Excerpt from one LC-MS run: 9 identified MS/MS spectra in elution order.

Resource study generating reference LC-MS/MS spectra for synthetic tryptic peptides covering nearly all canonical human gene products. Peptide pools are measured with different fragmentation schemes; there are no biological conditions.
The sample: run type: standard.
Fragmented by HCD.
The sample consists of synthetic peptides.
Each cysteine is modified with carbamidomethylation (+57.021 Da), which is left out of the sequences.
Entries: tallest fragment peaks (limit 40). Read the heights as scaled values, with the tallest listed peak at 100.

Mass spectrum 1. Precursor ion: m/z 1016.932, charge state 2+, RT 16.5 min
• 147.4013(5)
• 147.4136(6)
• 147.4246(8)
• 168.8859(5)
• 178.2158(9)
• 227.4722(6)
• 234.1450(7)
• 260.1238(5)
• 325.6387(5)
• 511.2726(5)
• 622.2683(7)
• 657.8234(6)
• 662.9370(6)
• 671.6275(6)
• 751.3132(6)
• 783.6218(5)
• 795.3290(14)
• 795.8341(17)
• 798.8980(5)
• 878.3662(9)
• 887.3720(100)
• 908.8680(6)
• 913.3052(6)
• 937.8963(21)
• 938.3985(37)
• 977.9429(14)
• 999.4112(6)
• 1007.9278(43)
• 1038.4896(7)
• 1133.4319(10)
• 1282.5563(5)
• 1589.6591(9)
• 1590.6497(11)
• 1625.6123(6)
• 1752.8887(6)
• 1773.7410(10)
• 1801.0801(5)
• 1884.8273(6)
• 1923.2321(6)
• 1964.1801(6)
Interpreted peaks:
- y2, 234.1450
- y6, 622.2683
- y7, 751.3132
- y15, 1589.6591
- y15++, 795.3290
- y17, 1773.7410
- y17++, 887.3720
- y18++, 937.8963
- b3, 260.1238
- b11, 1038.4896
- b13, 1282.5563
- y17-H2O++, 878.3662
- parent-H2O++, 1007.9278
- y15++ 13C, 795.8341
- y18++ 13C, 938.3985
- y15 13C, 1590.6497
Candidate peptides:
#1 SATPSPSSSVHEDEGDDTSK | fairly high
Order not shown by the fragments: S1-A2, P4-S5, P6-H11, E12-D13, G15-T18, S19-K20

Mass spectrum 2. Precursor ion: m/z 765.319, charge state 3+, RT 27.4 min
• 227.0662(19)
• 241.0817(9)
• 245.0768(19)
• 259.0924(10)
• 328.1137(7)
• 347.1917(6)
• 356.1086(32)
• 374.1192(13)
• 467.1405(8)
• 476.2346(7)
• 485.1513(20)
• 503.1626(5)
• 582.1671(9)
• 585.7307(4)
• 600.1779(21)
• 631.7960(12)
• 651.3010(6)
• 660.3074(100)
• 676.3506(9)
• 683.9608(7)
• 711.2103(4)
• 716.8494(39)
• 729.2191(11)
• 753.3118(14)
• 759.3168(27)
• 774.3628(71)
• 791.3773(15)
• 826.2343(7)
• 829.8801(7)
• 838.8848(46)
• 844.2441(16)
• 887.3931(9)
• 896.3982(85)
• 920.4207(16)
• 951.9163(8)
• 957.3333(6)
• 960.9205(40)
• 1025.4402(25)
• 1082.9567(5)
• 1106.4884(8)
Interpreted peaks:
- y3, 347.1917
- y4, 476.2346
- y6, 676.3506
- y7, 791.3773
- y8, 920.4207
- y10, 1106.4884
- y11++, 631.7960
- y12++, 660.3074
- y13++, 716.8494
- y14++, 774.3628
- y15++, 838.8848
- y16++, 896.3982
- y17++, 960.9205
- y18++, 1025.4402
- y18+++, 683.9608
- y19++, 1082.9567
- b2, 245.0768
- b3, 374.1192
- b4, 503.1626
- y12-H2O++, 651.3010
- y15-H2O++, 829.8801
- y16-H2O++, 887.3931
- y17-H2O++, 951.9163
- b2-H2O, 227.0662
- b3-H2O, 356.1086
- b4-H2O, 485.1513
- b5-H2O, 600.1779
- b6-H2O, 729.2191
- b7-H2O, 844.2441
- b8-H2O, 957.3333
- b10-H2O++, 585.7307
- parent-H2O+++, 759.3168
- int(EE-H2O), 241.0817
- int(EE), 259.0924
Candidate peptides:
#1 EDEEDEDLGRGEEDSLEAEK | high
Order not shown by the fragments: G11-E12, S15-L16, A18-K20

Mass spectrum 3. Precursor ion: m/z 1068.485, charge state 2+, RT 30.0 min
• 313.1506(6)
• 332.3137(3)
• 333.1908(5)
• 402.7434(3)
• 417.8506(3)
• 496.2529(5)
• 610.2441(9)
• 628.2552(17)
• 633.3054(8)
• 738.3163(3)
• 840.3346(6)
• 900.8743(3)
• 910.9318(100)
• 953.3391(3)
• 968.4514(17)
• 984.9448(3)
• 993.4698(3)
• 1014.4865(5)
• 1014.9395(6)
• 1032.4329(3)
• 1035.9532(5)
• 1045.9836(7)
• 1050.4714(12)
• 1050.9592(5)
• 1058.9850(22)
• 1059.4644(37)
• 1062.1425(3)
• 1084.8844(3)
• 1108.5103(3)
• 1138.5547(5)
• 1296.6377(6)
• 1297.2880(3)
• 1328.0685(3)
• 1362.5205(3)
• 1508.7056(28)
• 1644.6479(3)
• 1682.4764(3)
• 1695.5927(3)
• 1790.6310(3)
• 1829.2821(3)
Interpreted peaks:
- y3, 333.1908
- y4, 496.2529
- y5, 633.3054
- y10, 1138.5547
- y12, 1296.6377
- y14, 1508.7056
- y17++, 910.9318
- y18++, 968.4514
- b6, 628.2552
- b8, 840.3346
- b6-H2O, 610.2441
- parent-H2O++, 1059.4644
- int(PSQ), 313.1506
Candidate peptides:
#1 AEDPSQPDSAGYTALHYASR | fairly high
Order not shown by the fragments: A1-E2, P4-Q6, P7-D8, S9-A10, G11-L15, A18-R20

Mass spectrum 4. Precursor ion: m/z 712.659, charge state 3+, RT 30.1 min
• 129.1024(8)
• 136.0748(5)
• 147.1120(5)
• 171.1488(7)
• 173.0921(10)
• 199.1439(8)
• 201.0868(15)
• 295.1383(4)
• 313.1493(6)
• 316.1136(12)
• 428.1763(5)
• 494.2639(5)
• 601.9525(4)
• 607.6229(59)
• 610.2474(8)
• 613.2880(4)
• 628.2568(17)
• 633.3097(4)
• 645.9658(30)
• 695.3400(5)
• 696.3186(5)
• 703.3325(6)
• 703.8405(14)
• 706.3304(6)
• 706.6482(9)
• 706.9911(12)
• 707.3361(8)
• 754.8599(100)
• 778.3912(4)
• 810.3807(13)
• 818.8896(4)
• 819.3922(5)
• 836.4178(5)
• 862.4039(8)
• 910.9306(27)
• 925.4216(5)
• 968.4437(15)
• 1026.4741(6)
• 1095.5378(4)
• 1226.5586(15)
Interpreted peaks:
- y5, 633.3097
- y13++, 706.3304
- y14++, 754.8599
- y15++, 818.8896
- y16++, 862.4039
- y17++, 910.9306
- y17+++, 607.6229
- y18++, 968.4437
- y18+++, 645.9658
- b2, 201.0868
- b3, 316.1136
- b6, 628.2568
- y15-NH3++, 810.3807
- b6-H2O, 610.2474
- a2, 173.0921
- parent-H2O+++, 706.6482
- int(PSQ-H2O), 295.1383
- int(PSQ), 313.1493
- int(DPSQ), 428.1763
- imm Y, 136.0748
- y15++ 13C, 819.3922
Candidate peptides:
#1 AEDPSQPDSAGYTALHYASR | fairly high
Order not shown by the fragments: A1-E2, D8-L15, H16-R20

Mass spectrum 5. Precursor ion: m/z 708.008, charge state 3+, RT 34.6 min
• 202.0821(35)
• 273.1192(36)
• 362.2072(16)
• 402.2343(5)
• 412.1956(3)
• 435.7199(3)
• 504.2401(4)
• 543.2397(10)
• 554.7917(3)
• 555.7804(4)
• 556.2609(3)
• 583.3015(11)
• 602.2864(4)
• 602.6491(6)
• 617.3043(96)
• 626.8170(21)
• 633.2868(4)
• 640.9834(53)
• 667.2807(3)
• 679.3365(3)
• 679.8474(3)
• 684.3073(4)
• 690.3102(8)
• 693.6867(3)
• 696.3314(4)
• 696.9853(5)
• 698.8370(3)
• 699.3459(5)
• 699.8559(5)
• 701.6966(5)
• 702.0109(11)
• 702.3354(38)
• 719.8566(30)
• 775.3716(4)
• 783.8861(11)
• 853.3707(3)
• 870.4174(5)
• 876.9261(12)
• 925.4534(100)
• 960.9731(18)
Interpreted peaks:
- y4, 402.2343
- y11++, 554.7917
- y12++, 583.3015
- y13++, 626.8170
- y14++, 719.8566
- y15++, 783.8861
- y16++, 876.9261
- y17++, 925.4534
- y17+++, 617.3043
- y18++, 960.9731
- y18+++, 640.9834
- b2, 202.0821
- b3, 273.1192
- b6, 684.3073
- y15-NH3++, 775.3716
- b6-NH3, 667.2807
- parent-H2O+++, 702.0109
- parent-NH3+++, 702.3354
- int(PWQ), 412.1956
Candidate peptides:
#1 SNAPWQWSGPASHNSLPASK | fairly high
Order not shown by the fragments: S1-N2, P10-L16, P17-K20

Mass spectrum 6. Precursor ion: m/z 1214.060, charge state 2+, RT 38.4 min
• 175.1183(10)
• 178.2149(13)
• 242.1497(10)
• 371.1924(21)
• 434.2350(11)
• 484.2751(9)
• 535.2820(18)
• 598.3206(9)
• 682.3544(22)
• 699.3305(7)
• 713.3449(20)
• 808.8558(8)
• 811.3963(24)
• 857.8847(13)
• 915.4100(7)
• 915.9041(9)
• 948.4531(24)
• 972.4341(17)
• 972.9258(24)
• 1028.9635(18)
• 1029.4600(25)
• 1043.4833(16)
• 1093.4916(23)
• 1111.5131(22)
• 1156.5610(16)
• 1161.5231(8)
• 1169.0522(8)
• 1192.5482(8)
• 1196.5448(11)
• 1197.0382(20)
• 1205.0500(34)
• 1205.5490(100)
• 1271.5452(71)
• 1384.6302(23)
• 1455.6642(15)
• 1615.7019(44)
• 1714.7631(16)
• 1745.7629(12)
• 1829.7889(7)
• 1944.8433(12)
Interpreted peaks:
- y1, 175.1183
- y4, 434.2350
- y5, 535.2820
- y6, 682.3544
- y7, 811.3963
- y8, 948.4531
- y9, 1111.5131
- y10, 1271.5452
- y11, 1384.6302
- y12, 1455.6642
- y13, 1615.7019
- y14, 1714.7631
- y14++, 857.8847
- y15, 1829.7889
- y17++, 1028.9635
- y18++, 1093.4916
- b2, 242.1497
- b3, 371.1924
- b4, 484.2751
- b5, 598.3206
- b6, 713.3449
- b8, 972.4341
- b9, 1043.4833
- b10, 1156.5610
- b13++, 808.8558
- b14, 1745.7629
- parent-H2O++, 1205.0500
- parent-NH3++, 1205.5490
- y17++ 13C, 1029.4600
Candidate peptides:
#1 LQEINDVCAICYHEFTTSAR | high
Order not shown by the fragments: L1-Q2, T17-A19

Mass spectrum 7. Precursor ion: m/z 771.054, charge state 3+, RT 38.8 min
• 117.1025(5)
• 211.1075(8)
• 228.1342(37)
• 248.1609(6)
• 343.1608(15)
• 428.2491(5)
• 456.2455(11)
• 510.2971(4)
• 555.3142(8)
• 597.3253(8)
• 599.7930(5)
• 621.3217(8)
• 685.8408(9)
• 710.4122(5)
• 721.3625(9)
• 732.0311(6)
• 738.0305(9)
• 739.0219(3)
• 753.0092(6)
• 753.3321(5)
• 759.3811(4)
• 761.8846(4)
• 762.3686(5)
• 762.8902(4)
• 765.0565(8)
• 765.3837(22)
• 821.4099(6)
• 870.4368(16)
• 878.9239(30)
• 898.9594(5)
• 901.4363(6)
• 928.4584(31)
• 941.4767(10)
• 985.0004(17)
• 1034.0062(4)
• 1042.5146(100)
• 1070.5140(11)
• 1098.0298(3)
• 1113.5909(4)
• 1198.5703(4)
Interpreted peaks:
- y2, 248.1609
- y4, 510.2971
- y5, 597.3253
- y6, 710.4122
- y7, 870.4368
- y8, 941.4767
- y9, 1070.5140
- y10, 1198.5703
- y10++, 599.7930
- y14++, 821.4099
- y15++, 878.9239
- y16++, 928.4584
- y17++, 985.0004
- y18++, 1042.5146
- y19+++, 738.0305
- b2, 228.1342
- b3, 343.1608
- b4, 456.2455
- b5, 555.3142
- b11++, 621.3217
- b12++, 685.8408
- b13++, 721.3625
- b16++, 901.4363
- y18-NH3++, 1034.0062
- y19-NH3++, 1098.0298
- b2-NH3, 211.1075
- a4, 428.2491
- parent-H2O+++, 765.0565
- parent-NH3+++, 765.3837
Candidate peptides:
#1 VQDLVDDKSLQEACLSYVTK | high
Order not shown by the fragments: D7-L10, Y17-V18, T19-K20

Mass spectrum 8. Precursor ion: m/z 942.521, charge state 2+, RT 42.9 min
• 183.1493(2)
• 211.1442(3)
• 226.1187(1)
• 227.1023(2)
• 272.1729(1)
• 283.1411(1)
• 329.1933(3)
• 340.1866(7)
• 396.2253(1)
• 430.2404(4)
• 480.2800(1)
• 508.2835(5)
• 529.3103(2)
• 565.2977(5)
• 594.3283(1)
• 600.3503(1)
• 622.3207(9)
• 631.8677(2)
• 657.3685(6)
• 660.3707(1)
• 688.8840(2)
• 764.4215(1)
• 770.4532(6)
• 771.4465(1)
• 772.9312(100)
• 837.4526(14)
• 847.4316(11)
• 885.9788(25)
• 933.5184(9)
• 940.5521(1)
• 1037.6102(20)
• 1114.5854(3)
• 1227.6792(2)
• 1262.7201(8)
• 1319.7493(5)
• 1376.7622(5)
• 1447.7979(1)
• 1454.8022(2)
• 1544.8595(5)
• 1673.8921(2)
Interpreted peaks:
- y2, 272.1729
- y3, 329.1933
- y4, 430.2404
- y5, 529.3103
- y6, 600.3503
- y7, 657.3685
- y8, 770.4532
- y10, 940.5521
- y11, 1037.6102
- y13, 1262.7201
- y13++, 631.8677
- y14, 1319.7493
- y14++, 660.3707
- y15, 1376.7622
- y15++, 688.8840
- y16, 1447.7979
- y17, 1544.8595
- y17++, 772.9312
- y18, 1673.8921
- y18++, 837.4526
- y19++, 885.9788
- b2, 211.1442
- b3, 340.1866
- b5, 508.2835
- b6, 565.2977
- b7, 622.3207
- b9, 847.4316
- b12, 1114.5854
- b13, 1227.6792
- b16, 1454.8022
- y17-NH3++, 764.4215
- a2, 183.1493
- a5, 480.2800
- a7, 594.3283
- parent-H2O++, 933.5184
- int(PQ), 226.1187
- int(PE), 227.1023
- int(GPQ), 283.1411
- int(QPGI), 396.2253
Candidate peptides:
#1 LPEPAGGPQPGILGAVTGPR | high
Order not shown by the fragments: P8-Q9, G11-I12, P19-R20

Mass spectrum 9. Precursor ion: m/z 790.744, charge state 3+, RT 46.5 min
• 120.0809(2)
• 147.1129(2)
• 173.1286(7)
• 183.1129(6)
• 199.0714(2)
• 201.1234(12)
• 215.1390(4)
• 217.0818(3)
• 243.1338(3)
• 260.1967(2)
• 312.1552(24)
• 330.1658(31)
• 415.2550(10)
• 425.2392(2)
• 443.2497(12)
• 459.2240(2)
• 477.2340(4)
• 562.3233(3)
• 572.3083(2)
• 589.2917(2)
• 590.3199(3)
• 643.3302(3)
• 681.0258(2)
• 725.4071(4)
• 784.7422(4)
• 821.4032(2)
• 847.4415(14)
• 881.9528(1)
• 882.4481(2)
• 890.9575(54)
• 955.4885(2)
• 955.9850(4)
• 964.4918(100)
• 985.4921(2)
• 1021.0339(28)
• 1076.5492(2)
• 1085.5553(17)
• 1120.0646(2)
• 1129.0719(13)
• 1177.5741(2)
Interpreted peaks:
- y1, 147.1129
- y2, 260.1967
- y12++, 725.4071
- y14++, 847.4415
- y15++, 890.9575
- y16++, 964.4918
- y17++, 1021.0339
- y17+++, 681.0258
- y18++, 1085.5553
- y19++, 1129.0719
- b2, 201.1234
- b3, 330.1658
- b4, 443.2497
- b5, 590.3199
- y15-H2O++, 881.9528
- y15-NH3++, 882.4481
- y16-H2O++, 955.4885
- y16-NH3++, 955.9850
- y18-H2O++, 1076.5492
- y19-H2O++, 1120.0646
- b2-H2O, 183.1129
- b3-H2O, 312.1552
- b4-H2O, 425.2392
- b5-H2O, 572.3083
- a2, 173.1286
- a4, 415.2550
- a5, 562.3233
- parent-H2O+++, 784.7422
- int(SE-H2O), 199.0714
- int(EI-CO), 215.1390
- int(SE), 217.0818
- int(EI), 243.1338
- int(SEIF), 477.2340
- imm F, 120.0809
Candidate peptides:
#1 LSEIFSDENNYSLSRELLIK | fairly high
Order not shown by the fragments: D7-E8, N9-L18